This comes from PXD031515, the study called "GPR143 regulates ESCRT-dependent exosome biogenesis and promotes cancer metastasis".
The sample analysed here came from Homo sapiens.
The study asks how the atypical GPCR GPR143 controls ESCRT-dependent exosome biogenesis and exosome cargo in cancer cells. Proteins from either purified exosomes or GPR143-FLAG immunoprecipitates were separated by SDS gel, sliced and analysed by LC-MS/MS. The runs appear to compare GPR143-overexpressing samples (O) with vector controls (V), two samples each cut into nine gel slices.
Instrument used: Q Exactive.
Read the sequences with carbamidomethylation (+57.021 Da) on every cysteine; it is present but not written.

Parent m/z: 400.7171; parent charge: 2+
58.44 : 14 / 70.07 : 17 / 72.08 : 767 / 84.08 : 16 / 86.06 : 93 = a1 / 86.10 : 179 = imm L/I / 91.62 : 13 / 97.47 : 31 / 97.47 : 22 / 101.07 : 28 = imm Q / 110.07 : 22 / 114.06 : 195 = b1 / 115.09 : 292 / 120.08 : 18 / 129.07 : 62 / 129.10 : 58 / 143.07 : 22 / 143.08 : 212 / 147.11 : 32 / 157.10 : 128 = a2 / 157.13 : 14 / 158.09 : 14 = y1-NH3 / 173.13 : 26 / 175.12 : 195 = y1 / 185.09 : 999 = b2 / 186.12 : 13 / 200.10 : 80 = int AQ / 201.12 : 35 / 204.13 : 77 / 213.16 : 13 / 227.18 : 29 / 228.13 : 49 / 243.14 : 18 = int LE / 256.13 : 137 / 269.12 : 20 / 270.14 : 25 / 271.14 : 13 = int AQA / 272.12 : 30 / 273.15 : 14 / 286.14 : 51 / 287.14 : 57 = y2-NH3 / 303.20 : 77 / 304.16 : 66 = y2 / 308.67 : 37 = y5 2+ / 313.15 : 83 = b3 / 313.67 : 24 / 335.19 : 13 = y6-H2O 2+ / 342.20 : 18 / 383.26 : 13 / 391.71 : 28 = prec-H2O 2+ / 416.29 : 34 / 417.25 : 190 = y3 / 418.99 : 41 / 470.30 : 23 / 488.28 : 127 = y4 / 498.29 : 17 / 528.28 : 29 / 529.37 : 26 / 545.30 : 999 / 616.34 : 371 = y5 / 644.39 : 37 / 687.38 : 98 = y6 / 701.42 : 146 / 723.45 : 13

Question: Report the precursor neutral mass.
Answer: M = (m/z − 1.00728) × 2 = 799.420 Da.

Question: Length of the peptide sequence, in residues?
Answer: The peptide has 7 residues.

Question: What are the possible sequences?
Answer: [Acetyl]-AAQALER (0.99)

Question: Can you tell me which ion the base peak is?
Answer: m/z 185.09: b2, the first 2 residues (AA), charge 1+.

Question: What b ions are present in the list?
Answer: b1, b2 and b3.

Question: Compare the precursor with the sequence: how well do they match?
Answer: The m/z should be 400.7167 in theory, so the error is +1.0 ppm.

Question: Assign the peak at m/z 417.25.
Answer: You are looking at y3 at m/z 417.25, which corresponds to the last 3 residues (LER), charge 1+.